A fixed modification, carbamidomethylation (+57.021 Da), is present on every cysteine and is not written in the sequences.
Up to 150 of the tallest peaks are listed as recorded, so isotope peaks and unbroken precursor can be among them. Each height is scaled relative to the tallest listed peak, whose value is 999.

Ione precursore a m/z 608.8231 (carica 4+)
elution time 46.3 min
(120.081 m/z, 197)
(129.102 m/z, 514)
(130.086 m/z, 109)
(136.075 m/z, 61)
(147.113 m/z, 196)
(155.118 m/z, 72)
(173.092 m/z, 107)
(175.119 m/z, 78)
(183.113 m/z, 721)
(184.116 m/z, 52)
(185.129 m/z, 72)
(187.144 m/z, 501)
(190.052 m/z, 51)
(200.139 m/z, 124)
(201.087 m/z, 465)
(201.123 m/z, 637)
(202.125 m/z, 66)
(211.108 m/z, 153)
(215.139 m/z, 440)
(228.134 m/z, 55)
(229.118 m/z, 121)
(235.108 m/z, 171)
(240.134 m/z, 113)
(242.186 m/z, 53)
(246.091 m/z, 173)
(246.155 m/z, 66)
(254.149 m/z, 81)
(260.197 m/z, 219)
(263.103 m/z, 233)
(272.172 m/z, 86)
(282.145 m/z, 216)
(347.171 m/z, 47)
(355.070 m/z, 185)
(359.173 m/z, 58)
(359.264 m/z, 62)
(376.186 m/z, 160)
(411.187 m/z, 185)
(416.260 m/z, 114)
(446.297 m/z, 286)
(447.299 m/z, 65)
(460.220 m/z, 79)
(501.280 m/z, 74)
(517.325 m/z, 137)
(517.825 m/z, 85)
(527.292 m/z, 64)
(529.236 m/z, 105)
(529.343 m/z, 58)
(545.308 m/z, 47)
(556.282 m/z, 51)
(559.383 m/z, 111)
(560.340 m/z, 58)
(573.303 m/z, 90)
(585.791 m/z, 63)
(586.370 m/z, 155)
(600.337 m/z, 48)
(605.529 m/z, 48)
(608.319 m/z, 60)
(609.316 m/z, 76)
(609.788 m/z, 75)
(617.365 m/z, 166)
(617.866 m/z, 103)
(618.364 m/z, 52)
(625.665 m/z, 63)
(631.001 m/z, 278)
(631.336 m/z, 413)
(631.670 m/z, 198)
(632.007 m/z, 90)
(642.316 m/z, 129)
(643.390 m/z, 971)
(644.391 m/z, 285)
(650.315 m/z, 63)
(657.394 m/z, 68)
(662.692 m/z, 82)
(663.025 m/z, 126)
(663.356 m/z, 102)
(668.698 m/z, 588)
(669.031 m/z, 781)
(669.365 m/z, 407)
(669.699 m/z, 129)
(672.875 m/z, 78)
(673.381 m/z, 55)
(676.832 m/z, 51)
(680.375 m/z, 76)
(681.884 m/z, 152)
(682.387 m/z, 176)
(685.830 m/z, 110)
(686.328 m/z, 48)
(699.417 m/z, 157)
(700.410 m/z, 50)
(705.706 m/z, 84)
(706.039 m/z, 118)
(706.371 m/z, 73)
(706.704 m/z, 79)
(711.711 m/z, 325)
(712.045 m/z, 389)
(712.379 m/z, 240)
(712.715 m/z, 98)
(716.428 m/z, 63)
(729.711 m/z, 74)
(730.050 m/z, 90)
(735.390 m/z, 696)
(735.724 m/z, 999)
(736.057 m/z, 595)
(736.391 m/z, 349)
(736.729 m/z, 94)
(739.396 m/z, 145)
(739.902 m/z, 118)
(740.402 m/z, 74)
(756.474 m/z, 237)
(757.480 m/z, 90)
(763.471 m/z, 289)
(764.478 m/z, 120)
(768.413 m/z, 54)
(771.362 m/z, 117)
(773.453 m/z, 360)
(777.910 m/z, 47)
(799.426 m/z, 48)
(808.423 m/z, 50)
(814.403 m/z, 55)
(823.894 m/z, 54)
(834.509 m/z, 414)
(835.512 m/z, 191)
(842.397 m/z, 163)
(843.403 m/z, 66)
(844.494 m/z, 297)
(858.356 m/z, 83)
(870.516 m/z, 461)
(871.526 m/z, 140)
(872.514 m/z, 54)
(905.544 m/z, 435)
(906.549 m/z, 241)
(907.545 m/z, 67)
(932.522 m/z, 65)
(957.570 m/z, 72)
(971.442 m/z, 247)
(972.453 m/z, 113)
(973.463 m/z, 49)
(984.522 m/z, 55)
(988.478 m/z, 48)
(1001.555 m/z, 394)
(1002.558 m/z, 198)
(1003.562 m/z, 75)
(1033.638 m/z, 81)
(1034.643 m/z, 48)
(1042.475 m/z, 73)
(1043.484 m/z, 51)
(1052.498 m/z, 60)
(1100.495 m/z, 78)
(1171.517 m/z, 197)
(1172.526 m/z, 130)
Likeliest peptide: EVAEIRQEDEAEKAAGFISVLK [0.99]
Mods: none; Intensity explained: 54%; Cleavages seen: 17 of 21; Source protein: Solute carrier family 2, facilitated glucose transporter member 5 (SLC2A5, P22732); Protein positions: 246-267; Observed mass: 2431.263 Da
Annotation:
120.081 F immonium
129.102 y_1-H2O
130.086 y_1-NH3
147.113 y_1
201.123 a_2
202.125 a_2 isotope
211.108 b_2-H2O
215.139 y_4-NH3²⁺
229.118 b_2
242.186 y_2-H2O
260.197 y_2
282.145 b_3-H2O
347.171 internal AAGF
359.264 y_3
411.187 b_4-H2O
446.297 y_4
447.299 y_4 isotope
517.325 y_10²⁺
517.825 y_10²⁺ isotope
527.292 internal EIRQ
529.236 internal RQED
559.383 y_5
617.365 y_12²⁺
617.866 y_12²⁺ isotope
618.364 y_12²⁺ 2nd isotope
631.001 y_17³⁺
631.336 y_17³⁺ isotope
631.670 y_17³⁺ 2nd isotope
632.007 y_17³⁺ 3rd isotope
668.698 y_18³⁺
669.031 y_18³⁺ isotope
669.365 y_18³⁺ 2nd isotope
669.699 y_18³⁺ 3rd isotope
672.875 y_13-H2O²⁺
673.381 y_13-H2O²⁺ isotope
680.375 b_6-H2O
681.884 y_13²⁺
682.387 y_13²⁺ isotope
711.711 y_19³⁺
712.045 y_19³⁺ isotope
712.379 y_19³⁺ 2nd isotope
712.715 y_19³⁺ 3rd isotope
735.390 y_20³⁺
735.724 y_20³⁺ isotope
736.057 y_20³⁺ 2nd isotope
736.391 y_20³⁺ 3rd isotope
739.396 y_14²⁺
739.902 y_14²⁺ isotope
740.402 y_14²⁺ 2nd isotope
763.471 y_7
764.478 y_7 isotope
768.413 y_21³⁺
808.423 b_7-H2O
834.509 y_8
835.512 y_8 isotope
905.544 y_9
906.549 y_9 isotope
907.545 y_9 2nd isotope
1033.638 y_10
1034.643 y_10 isotope
1052.498 b_9-H2O

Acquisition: Species sampled: Homo sapiens. The proteins were cleaved with trypsin. The fragments were produced by HCD.